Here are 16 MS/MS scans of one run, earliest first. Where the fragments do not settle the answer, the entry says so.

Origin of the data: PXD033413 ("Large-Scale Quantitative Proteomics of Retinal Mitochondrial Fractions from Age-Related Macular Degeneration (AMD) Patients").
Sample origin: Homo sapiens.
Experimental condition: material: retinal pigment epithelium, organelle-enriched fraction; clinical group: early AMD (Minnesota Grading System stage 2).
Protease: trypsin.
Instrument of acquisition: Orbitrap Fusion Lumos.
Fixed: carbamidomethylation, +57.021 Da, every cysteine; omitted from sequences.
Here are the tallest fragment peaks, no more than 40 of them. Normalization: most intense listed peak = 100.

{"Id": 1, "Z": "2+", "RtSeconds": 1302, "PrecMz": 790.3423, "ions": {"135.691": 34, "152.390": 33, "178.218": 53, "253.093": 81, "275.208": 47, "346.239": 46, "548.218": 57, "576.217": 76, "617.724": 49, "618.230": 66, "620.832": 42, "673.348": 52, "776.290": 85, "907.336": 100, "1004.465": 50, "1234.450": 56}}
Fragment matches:
275.208	y2 +KK
346.239	y3 +A
673.348	y6 +PDD
1004.465	y9 +AEM
253.093	b2 +HD
576.217	b5 +DAH
776.290	b7 +AE
907.336	b8 +M
1234.450	b11 +PDD
617.724	b11(2+)
548.218	a5
618.230	b11(2+) M+1
Ranking:
  HDDAHAEMPDDAKK (confidence 90%)
Precursor neutral mass: 1578.670 Da

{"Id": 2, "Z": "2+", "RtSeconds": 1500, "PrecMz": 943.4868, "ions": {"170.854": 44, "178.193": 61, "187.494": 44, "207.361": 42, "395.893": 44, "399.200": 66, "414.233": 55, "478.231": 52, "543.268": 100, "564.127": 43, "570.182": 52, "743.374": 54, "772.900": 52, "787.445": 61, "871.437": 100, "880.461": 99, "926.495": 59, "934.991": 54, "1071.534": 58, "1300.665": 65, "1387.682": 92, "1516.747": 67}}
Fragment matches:
543.268	y5
743.374	y7 +SL
871.437	y8 +Q
1071.534	y10 +TV
1300.665	y12 +TQ
1387.682	y13 +S
1516.747	y14 +E
934.991	parent-17(2+)
Ranking:
  KLQESTQTVQSLHGSSR (confidence 90%)
Precursor neutral mass: 1884.959 Da

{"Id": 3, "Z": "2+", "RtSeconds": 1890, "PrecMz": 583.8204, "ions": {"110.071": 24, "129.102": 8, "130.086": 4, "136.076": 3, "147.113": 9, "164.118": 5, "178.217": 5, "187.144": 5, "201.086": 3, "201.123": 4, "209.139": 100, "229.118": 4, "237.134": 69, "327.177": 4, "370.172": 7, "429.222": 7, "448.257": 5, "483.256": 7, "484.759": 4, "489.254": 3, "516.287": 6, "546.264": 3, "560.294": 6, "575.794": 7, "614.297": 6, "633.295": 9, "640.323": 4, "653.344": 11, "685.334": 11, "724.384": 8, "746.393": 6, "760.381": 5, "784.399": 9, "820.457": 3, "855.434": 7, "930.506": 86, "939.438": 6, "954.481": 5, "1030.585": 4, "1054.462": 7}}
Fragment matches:
147.113	y1 +K
448.257	y4 +MAV
930.506	y9
237.134	b2 +HV
129.102	y1-18
130.086	y1-17
209.139	a2
370.172	int. PSGQ
483.256	int. PSGQI
614.297	int. PSGQIM
110.071	imm(H)
Ranking:
  HVPSGQIMAVK (confidence 90%)
Precursor neutral mass: 1165.626 Da

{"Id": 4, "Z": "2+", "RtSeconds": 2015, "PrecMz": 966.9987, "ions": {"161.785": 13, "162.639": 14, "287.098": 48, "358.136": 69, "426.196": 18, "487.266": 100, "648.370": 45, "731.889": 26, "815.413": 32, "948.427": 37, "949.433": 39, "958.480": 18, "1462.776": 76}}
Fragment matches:
648.370	y5
1462.776	y12
731.889	y12(2+)
287.098	b3 +DGN
358.136	b4 +A
958.480	parent-17(2+)
Ranking:
  DGNAIPLSHDHKPYQLK (confidence 90%)
Precursor neutral mass: 1931.983 Da

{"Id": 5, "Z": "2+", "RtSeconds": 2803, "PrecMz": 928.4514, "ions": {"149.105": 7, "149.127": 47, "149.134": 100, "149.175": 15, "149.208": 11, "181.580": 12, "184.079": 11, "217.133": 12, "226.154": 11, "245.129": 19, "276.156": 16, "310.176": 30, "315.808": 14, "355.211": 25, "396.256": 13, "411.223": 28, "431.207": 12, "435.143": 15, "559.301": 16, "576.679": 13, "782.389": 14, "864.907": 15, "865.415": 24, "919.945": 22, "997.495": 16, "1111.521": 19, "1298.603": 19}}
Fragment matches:
310.176	y2 +YK
411.223	y3 +T
997.495	y8
1111.521	y9 +N
226.154	b2 +KP
559.301	b4 +FW
355.211	b3-18
919.945	parent-17(2+)
431.207	int. PFW
Ranking:
  KPFWWNKEEAETYK (confidence 90%)
Precursor neutral mass: 1854.888 Da

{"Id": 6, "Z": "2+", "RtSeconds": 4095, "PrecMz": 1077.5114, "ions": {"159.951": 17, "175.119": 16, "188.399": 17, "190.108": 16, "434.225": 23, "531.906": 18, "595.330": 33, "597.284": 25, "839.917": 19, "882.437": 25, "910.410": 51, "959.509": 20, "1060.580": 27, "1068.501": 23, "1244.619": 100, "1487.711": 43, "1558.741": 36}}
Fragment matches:
175.119	y1 +R
1244.619	y12
1487.711	y14 +GW
1558.741	y15 +A
910.410	b10
1068.501	parent-18(2+)
Ranking:
  GGSGLSHAGWPGSTPSVSDLER (confidence 60%)
Precursor neutral mass: 2153.008 Da

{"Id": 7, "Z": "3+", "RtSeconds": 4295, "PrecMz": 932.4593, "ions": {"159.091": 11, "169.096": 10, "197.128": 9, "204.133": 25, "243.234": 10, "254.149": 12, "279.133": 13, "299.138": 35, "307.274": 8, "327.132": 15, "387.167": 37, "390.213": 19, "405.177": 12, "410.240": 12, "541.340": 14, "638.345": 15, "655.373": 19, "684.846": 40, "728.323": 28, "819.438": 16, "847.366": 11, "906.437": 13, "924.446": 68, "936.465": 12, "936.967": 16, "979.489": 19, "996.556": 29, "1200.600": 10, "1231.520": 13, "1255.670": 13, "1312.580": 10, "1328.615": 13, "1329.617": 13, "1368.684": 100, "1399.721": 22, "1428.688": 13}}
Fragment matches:
204.133	y2 +GK
390.213	y3 +W
1200.600	y11
1368.684	y13 +PA
684.846	y13(2+)
936.465	y18(2+)
327.132	b2 +YY
728.323	b6
924.446	b8 +PV
1328.615	b12
906.437	b8-18
299.138	a2
169.096	int. PA
197.128	int. PV
254.149	int. VPG
405.177	int. PGYS
159.091	imm(W)
936.967	y18(2+) M+1
1329.617	b12 M+1
Ranking:
  YYGTKDPVPGYSVPAAEHSTITAWGK (confidence 90%)
Precursor neutral mass: 2794.356 Da

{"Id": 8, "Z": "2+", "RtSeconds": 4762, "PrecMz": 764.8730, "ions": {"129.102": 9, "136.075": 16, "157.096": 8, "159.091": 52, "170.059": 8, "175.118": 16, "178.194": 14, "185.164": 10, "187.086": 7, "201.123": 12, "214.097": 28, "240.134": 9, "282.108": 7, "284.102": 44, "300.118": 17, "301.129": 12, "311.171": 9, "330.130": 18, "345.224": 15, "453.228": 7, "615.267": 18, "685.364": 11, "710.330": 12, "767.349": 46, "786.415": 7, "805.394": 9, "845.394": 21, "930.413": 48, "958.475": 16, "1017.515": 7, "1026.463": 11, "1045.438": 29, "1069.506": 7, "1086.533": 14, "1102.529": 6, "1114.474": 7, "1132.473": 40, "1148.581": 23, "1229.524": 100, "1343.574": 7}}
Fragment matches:
175.118	y1 +R
345.224	y3 +GI
685.364	y7
845.394	y8 +C
958.475	y9 +I
1086.533	y10 +Q
330.130	b3 +DDV
1069.506	b10
Ranking:
  DDVIQICGPADGIR (confidence 99%)
Precursor neutral mass: 1527.731 Da
Another precursor seems to contribute: WNPSDYGGAEFMR (2+, m/z 765.33): b2 301.129, y3 453.228, y6 710.330, y7 767.349, y8 930.413, y9 1045.438, y10 1132.473, y11 1229.524, y12 1343.574

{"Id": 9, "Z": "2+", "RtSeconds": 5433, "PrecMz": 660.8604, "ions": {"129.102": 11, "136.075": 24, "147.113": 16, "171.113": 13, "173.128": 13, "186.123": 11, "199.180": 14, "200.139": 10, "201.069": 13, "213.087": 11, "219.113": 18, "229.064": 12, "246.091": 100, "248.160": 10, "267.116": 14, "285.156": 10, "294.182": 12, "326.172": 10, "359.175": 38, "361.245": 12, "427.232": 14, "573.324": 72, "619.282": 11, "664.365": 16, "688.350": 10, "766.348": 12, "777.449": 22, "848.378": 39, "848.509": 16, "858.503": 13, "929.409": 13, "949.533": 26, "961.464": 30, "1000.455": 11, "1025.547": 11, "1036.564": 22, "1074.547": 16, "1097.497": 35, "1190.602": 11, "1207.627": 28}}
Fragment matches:
858.503	y7
136.075	imm(Y)
Ranking:
  AEYVQLVTELR (confidence 60%)
Precursor neutral mass: 1319.706 Da
Another precursor seems to contribute: TVTNAVVTVPAYFNDSQR (3+, m/z 661.34): y5 619.282, y6 766.348, y7 929.409, y8 1000.455, y9 1097.497

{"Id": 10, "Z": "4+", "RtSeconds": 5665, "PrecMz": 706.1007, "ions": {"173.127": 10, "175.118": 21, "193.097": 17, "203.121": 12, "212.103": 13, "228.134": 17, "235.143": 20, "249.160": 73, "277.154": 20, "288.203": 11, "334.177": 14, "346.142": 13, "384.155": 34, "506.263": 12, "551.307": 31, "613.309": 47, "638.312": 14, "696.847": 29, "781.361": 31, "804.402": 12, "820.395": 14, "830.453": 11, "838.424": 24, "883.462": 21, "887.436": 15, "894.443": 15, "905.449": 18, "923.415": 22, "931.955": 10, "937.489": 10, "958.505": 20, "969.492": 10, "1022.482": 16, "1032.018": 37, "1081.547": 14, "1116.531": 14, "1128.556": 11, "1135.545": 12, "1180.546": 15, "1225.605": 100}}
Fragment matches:
175.118	y1 +R
781.361	y6
894.443	y7 +I
1128.556	y9 +PH
1225.605	y10 +P
613.309	y10(2+)
931.955	y15(2+)
1032.018	y17(2+) +SI
1081.547	y18(2+) +V
277.154	b2 +LY
334.177	b3 +G
838.424	b14-18(2+)
887.436	b15-17(2+)
249.160	a2
228.134	int. IN
384.155	int. YGY
Ranking:
  LYGYYVSIINCHLPPHISNNYQR (confidence 90%)
Precursor neutral mass: 2820.374 Da

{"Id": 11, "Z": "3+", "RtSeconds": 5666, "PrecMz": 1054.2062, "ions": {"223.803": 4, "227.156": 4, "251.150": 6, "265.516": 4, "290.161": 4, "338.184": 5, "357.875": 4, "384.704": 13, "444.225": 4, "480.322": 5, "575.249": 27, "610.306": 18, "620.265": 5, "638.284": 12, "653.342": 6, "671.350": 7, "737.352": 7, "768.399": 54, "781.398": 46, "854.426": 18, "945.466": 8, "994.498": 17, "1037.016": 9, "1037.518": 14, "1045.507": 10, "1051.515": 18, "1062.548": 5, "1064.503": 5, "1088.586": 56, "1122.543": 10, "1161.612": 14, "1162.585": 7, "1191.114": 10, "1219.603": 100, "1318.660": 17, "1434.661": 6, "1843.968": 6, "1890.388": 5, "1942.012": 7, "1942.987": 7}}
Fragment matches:
671.350	y6
768.399	y7 +P
384.704	y7(2+)
994.498	y9 +PE
1051.515	y10 +G
1122.543	y11 +A
1219.603	y12 +P
610.306	y12(2+)
1318.660	y13 +V
1037.016	y21(2+)
251.150	b2 +HI
338.184	b3 +S
653.342	b6 +PAF
781.398	b7 +Q
1088.586	b10 +PPL
1942.012	b19
444.225	int. PAFQ
1037.518	y21(2+) M+1
Ranking:
  HISPAFQPPLPPTDGSTVVPAGPEPPPQSSR (confidence 90%)
Precursor neutral mass: 3159.597 Da

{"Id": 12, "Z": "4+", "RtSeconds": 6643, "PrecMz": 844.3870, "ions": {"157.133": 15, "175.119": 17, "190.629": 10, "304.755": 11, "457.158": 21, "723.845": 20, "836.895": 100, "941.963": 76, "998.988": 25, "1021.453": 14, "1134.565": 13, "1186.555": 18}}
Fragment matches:
175.119	y1 +R
723.845	y13(2+)
836.895	y15(2+) +PE
941.963	y17(2+) +PL
998.988	y18(2+) +N
157.133	a2
457.158	int. PDED
Ranking:
  AIFDTPDEDPNYNPLPEERPGGFAWGEGQR (confidence 60%)
Precursor neutral mass: 3373.519 Da

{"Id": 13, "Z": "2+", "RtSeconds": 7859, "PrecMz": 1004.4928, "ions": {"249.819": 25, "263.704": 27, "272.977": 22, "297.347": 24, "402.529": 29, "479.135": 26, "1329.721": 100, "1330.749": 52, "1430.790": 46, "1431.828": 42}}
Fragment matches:
1329.721	y12
1430.790	y13 +T
479.135	b4
Ranking:
  CCSAVTPVTILVFCGPAR (confidence 60%)
Precursor neutral mass: 2006.971 Da

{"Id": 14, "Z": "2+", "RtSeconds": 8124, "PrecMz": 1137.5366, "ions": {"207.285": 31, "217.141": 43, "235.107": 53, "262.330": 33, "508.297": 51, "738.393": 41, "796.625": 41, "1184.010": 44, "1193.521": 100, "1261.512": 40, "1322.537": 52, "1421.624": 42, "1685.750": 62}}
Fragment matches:
1193.521	y9
1322.537	y10 +E
1421.624	y11 +V
1685.750	y13 +TY
235.107	b2 +AY
Ranking:
  AYIQITYVEPYFDTYEMK (confidence 90%)
Precursor neutral mass: 2273.059 Da

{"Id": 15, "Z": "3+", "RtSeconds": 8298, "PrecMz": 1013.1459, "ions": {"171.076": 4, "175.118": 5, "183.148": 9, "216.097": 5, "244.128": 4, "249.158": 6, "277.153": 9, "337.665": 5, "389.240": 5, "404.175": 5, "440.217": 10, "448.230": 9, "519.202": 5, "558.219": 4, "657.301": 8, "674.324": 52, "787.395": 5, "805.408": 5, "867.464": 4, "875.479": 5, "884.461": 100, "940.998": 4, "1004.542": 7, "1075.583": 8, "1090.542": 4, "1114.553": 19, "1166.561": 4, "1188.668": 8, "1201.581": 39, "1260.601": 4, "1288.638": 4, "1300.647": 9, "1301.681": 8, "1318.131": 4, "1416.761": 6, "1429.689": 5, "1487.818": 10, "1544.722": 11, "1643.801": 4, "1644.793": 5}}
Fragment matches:
175.118	y1 +R
448.230	y3 +SW
674.324	y5 +PE
337.665	y5(2+)
884.461	y7 +PI
1114.553	y9 +TE
1201.581	y10 +S
1300.647	y11 +V
1429.689	y12 +E
1544.722	y13 +D
1643.801	y14 +V
404.175	b4
519.202	b5 +D
657.301	y5-17
1166.561	y20-17(2+)
171.076	b2-18
558.219	b6-18
216.097	int. NT
244.128	int. DK
1644.793	y14 M+1
Ranking:
  TSNTDGIDSFLDKVDEVSTEPIPESWR (confidence 99%)
Precursor neutral mass: 3036.416 Da

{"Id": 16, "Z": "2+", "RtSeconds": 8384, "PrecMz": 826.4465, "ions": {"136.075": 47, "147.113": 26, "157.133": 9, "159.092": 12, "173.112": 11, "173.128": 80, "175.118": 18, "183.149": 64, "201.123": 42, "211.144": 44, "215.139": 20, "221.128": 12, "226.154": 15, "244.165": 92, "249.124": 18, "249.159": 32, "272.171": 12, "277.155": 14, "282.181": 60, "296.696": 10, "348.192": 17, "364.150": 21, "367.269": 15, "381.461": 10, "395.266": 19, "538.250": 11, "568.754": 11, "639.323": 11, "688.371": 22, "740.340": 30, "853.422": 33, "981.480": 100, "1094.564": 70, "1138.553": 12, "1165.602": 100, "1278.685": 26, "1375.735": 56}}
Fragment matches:
175.118	y1 +R
740.340	y5
853.422	y6 +I
981.480	y7 +Q
1094.564	y8 +I
1165.602	y9 +A
1278.685	y10 +L
1375.735	y11 +P
688.371	y11(2+)
277.155	b2 +LY
249.159	a2
183.149	int. PL-28
211.144	int. PL
282.181	int. PLA
395.266	int. PLAI
136.075	imm(Y)
Ranking:
  LYPLAIQICEYLR (confidence 99%)
Precursor neutral mass: 1650.878 Da